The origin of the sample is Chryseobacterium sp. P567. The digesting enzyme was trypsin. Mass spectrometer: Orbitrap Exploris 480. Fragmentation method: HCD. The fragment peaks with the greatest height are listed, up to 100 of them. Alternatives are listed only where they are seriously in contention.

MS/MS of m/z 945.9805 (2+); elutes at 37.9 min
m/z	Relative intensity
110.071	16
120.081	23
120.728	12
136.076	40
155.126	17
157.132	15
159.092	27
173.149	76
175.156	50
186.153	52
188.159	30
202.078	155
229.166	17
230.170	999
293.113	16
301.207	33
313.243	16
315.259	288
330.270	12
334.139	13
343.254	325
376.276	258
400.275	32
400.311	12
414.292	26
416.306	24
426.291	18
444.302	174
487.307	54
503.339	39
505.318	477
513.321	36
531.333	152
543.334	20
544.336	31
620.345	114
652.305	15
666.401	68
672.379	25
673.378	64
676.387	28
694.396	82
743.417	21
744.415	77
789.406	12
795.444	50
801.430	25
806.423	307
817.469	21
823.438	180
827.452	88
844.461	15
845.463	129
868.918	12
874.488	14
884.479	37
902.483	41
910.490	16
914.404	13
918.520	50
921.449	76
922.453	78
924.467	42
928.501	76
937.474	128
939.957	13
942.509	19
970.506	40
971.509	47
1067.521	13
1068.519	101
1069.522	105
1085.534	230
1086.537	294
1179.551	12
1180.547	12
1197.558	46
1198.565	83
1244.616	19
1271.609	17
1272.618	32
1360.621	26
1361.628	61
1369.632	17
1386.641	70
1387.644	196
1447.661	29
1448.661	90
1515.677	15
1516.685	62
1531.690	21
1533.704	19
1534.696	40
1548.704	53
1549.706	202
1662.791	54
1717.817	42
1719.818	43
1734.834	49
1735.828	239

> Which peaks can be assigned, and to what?
imm F 120.081; imm Y 136.076; imm W 159.092; intact tag 230.170; internal YE 293.113; a(1) 315.259; b(1) 343.254; y(1) 376.276; a(2) 416.306; b(2)-H2O 426.291; b(2) 444.302; y(2)-H2O 487.307; a(3) 503.339; y(2) 505.318; b(3)-H2O 513.321; b(3) 531.333; y(3) 620.345; a(4) 666.401; b(4)-H2O 676.387; b(4) 694.396; a(5) 795.444; y(4) 806.423; b(5) 823.438; y(5) 921.449; y(5) M+1 922.453; parent-NH3(2+) 937.474; a(6) 942.509; b(6) 970.506; b(6) M+1 971.509; b(7)-H2O 1067.521; y(6) 1068.519; y(6) M+1 1069.522; b(7) 1085.534; b(7) M+1 1086.537; y(7)-H2O 1179.551; y(7)-H2O M+1 1180.547; y(7) 1197.558; b(8) 1271.609; y(8) 1360.621; b(9) 1386.641; y(9) 1447.661; b(10) 1515.677; y(10)-NH3 1531.690; y(10) 1548.704

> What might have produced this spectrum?
(+229.16)-ITSYEFDWDEK(+229.16)
Confidence: very high

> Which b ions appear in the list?
b1, b2, b3, b4, b5, b6, b7, b8, b9 and b10.

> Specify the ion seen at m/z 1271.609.
Assignment for m/z 1271.609: b(8), i.e. the first 8 residues (ITSYEFDW), charge 1+.

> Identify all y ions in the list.
y1, y2, y3, y4, y5, y6, y7, y8, y9 and y10.

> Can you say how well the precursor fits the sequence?
Calculated m/z 945.9799 implies an error of +0.6 ppm.